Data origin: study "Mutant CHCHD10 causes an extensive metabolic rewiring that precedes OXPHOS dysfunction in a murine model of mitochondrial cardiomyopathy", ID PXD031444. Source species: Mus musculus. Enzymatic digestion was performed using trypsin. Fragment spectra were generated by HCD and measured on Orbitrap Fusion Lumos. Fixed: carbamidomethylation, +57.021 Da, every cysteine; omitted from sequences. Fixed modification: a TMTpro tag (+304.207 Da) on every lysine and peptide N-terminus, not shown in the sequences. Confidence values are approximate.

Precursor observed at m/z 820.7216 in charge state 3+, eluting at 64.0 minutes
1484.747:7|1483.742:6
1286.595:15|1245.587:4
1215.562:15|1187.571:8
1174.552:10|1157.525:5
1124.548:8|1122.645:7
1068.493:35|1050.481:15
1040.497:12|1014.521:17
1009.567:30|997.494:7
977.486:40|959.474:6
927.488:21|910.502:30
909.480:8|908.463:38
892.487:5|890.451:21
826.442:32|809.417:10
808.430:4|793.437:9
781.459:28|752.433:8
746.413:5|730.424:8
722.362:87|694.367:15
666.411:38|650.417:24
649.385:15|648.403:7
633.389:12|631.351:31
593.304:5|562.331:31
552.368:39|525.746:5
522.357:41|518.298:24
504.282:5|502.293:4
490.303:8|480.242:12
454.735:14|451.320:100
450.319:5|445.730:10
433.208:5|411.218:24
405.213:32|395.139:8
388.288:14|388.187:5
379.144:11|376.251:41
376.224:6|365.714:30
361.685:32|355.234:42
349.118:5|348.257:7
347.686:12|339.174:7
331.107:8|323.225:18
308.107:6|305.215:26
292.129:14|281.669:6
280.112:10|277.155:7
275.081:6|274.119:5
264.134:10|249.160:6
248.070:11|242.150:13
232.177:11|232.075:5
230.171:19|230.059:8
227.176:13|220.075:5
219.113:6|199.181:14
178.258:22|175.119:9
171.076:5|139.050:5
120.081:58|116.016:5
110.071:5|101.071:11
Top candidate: AWCVSCFACSTCNTK
How sure: confident
Not ruled out: none
Modifications: only the fixed ones | Chemical formula: C91[13C]14H164N24[15N]4O31S4 | Error: +3.2 ppm | Matched intensity: 53% | Backbone bonds with an ion: 13 of 14 | Protein: LIM and senescent cell antigen-like-containing domain protein 1 (Lims1, Q99JW4) | Organism: Mus musculus | Precursor neutral mass: 2459.143 Da | Residues the ladder does not order: V4-S5
Ion assignments: {"y1": 451.320, "y2": 552.368, "y3": 666.411, "y4": 826.442, "y5": 927.488, "y6": 1014.521, "y7": 1174.552, "y8": 1245.587, "b1": 376.251, "b2": 562.331, "b3": 722.362, "b5": 908.463, "b6": 1068.493, "b7": 1215.562, "b8": 1286.595, "y3-H2O": 648.403, "y3-NH3": 649.385, "y4-H2O": 808.430, "y4-NH3": 809.417, "y4-NH3++": 405.213, "y5-H2O": 909.480, "y6-NH3": 997.494, "y7-NH3": 1157.525, "b5-H2O": 890.451, "b6-H2O": 1050.481, "a1": 348.257, "a3": 694.367, "a6": 1040.497, "a7": 1187.571, "int FA": 219.113, "int SC-CO": 220.075, "int SC-H2O": 230.059, "int AC": 232.075, "int SC": 248.070, "int CN": 275.081, "int CF-CO": 280.112, "int CF": 308.107, "int CST-H2O": 331.107, "int CST": 349.118, "int CFA": 379.144, "int SCF": 395.139, "imm(F)": 120.081, "cleaved tag": 305.215}